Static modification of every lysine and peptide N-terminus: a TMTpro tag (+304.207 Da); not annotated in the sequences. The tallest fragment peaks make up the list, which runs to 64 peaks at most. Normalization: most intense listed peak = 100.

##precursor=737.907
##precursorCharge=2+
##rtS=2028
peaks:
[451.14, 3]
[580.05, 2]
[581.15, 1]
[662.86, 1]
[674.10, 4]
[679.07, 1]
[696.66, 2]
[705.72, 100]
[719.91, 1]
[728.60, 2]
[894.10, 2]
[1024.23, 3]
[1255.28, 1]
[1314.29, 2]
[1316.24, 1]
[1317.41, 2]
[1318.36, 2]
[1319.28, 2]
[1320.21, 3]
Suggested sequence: M(ox)ETNVEK (confidence 0.90)
Modifications: oxidation on M1
Formula: C50[13C]14H109N11[15N]4O21S
Explained intensity: 5%
Bond coverage: 2 of 6
Peak identities: b6 at 1024.23, y1 at 451.14, y2 at 580.05

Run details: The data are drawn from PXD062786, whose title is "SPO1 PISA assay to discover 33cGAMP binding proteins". This sample is of Bacillus phage SPO1 origin. The study asks which proteins in Bacillus phage SPO1-infected cell lysate bind the bacterial immune signal 3′3′-cGAMP, as part of discovering the anti-CBASS protein Acb4. Lysates were incubated with buffer, 3′3′-cGAMP or 3′3′-cGG, heated across a temperature gradient, and the soluble proteins were compared by TMT-multiplexed proteome integral solubility alteration (PISA) proteomics. Conditions of this sample: material: phage-infected cell lysate; extract: soluble protein after heat treatment (PISA); multiplexed conditions: buffer control, 3′3′-cGAMP 200 µM, 3′3′-cGG 200 µM; heat gradient 48–58 °C. The digest was prepared with trypsin. Instrument: Orbitrap Eclipse, CID. Fragments were measured at unit resolution, so match them within 0.5 m/z.